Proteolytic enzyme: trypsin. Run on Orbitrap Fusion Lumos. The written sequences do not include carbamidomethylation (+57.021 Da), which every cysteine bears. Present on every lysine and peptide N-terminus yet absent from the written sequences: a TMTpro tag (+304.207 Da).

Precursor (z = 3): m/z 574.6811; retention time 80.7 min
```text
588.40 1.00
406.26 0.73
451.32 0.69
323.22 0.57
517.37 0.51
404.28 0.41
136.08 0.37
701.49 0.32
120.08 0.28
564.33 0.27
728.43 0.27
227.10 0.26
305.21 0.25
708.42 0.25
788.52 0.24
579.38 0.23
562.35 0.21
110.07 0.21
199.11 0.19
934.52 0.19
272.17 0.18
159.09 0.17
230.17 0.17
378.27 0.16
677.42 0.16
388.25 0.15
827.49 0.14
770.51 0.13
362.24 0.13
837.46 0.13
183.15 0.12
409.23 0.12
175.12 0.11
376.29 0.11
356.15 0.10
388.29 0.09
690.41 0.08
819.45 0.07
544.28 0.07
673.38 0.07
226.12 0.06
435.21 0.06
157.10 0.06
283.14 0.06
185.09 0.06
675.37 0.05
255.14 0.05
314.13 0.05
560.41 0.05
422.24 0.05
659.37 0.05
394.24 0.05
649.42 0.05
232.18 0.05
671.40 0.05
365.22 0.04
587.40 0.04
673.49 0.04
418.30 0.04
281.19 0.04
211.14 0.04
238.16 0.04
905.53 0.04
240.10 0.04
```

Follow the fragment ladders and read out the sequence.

The 3+ precursor at m/z 574.6811 corresponds to a neutral mass of 1721.021 Da.

y fragments, read from the C-terminus, starting with one water and one proton (19.018):
y1 451.32: +432.30 = K(+304.21)
y2 579.38: +128.06 = Q
y3 708.42: +129.04 = E
y4 837.46: +129.04 = E
y5 934.52: +97.06 = P
Last y ion to whole peptide (MH+): 787.51 = a stretch of undetermined residues

b ions read from the N-terminal end; the starting point is a proton (1.007):
b1 404.28: +403.27 = V with the terminal +304.21
b2 517.37: +113.09 = L/I
b3 588.40: +71.03 = A
b4 701.49: +113.09 = L/I
b5 788.52: +87.03 = S

The peptide matched here is VLAISPEEQK; its mass is calculated as 1721.022 Da. Telling L from I takes more than these masses.

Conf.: 99%
Fragment matches: 588.40: b3; 451.32: y1; 517.37: b2; 404.28: b1; 701.49: b4; 227.10: int PE; 305.21: tag ion; 708.42: y3; 788.52: b5; 579.38: y2; 562.35: y2-NH3; 199.11: int PE-CO; 934.52: y5; 770.51: b5-H2O; 837.46: y4; 376.29: a1; 356.15: int PEE; 690.41: y3-H2O; 819.45: y4-H2O; 157.10: int SP-CO; 185.09: int SP; 314.13: int SPE; 560.41: a3; 673.49: a4